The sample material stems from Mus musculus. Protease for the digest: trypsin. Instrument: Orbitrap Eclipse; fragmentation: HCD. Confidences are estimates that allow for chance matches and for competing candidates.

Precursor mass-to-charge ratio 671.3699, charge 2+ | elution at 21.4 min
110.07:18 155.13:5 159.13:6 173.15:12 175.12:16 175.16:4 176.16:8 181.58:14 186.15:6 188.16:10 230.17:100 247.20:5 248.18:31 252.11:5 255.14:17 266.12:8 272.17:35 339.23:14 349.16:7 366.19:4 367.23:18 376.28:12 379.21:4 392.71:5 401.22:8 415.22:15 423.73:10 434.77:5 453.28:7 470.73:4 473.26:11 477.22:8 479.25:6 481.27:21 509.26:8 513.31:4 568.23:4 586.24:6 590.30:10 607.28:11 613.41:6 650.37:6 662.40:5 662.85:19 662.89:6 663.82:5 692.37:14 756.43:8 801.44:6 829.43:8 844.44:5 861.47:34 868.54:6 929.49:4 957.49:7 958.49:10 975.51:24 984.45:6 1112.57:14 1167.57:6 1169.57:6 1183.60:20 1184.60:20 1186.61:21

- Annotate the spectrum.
  175.12 y1 +R, 272.17 y2 +P, 513.31 y4 +QL, 650.37 y5 +H, 861.47 y7 +PN, 975.51 y8 +N, 367.23 b1 +[TMT6plex]-H, 481.27 b2 +N, 692.37 b4 +PN, 829.43 b5 +H, 415.22 b5²⁺, 957.49 b6 +Q, 479.25 b6²⁺, 255.14 y2-NH3, 844.44 y7-NH3, 958.49 y8-NH3, 470.73 b6-NH3²⁺, 339.23 a1, 453.28 a2, 801.44 a5, 929.49 a6, 349.16 internal-PNH, 379.21 internal-HQL, 477.22 internal-PNHQ, 590.30 internal-PNHQL, 110.07 immonium H, 230.17 intact tag

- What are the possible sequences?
  [TMT6plex]-HNPNHQLPR 99%

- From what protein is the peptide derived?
  BMP/retinoic acid-inducible neural-specific protein 1 (Brinp1, Q920P3), residues 372 to 380.

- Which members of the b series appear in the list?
  b1, b2, b4, b5 and b6.

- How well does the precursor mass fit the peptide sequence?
  Using the theoretical m/z of 671.3705, one obtains an error of -0.9 ppm.